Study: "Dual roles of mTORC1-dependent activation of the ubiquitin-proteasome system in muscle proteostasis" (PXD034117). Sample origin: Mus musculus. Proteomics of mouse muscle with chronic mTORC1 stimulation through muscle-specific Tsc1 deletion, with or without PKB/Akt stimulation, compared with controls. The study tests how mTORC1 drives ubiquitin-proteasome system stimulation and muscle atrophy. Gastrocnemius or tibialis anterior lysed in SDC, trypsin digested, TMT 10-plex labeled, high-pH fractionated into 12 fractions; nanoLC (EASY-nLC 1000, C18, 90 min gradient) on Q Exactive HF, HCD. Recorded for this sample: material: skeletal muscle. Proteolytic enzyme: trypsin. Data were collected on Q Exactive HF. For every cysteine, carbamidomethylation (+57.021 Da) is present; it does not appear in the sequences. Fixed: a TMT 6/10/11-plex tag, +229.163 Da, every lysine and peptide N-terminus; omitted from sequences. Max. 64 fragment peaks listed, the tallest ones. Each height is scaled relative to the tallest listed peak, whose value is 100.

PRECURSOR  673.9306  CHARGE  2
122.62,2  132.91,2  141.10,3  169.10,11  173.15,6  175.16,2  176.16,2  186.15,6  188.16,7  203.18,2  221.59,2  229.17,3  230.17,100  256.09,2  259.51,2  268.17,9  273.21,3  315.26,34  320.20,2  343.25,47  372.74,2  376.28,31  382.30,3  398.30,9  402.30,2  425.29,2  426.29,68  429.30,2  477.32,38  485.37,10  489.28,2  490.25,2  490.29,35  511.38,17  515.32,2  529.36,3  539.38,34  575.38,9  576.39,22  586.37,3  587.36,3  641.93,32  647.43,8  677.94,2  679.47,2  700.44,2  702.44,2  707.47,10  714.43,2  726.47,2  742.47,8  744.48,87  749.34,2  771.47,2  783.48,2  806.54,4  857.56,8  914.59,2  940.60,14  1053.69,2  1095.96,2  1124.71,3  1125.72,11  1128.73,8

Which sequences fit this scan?
LM[+15.9949]IPAVTK (very high)

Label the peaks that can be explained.
mz,ion
376.28,y1
477.32,y2
576.39,y3
647.43,y4
744.48,y5
372.74,y5(2+)
857.56,y6
343.25,b1
490.29,b2
771.47,b5
726.47,y5-H2O
940.60,y7-CH4SO
426.29,b2-CH4SO
539.38,b3-CH4SO
707.47,b5-CH4SO
806.54,b6-CH4SO
315.26,a1
575.38,a3
641.93,p-CH4SO(2+)
141.10,internal PA-CO
169.10,internal PA
268.17,internal PAV
230.17,whole tag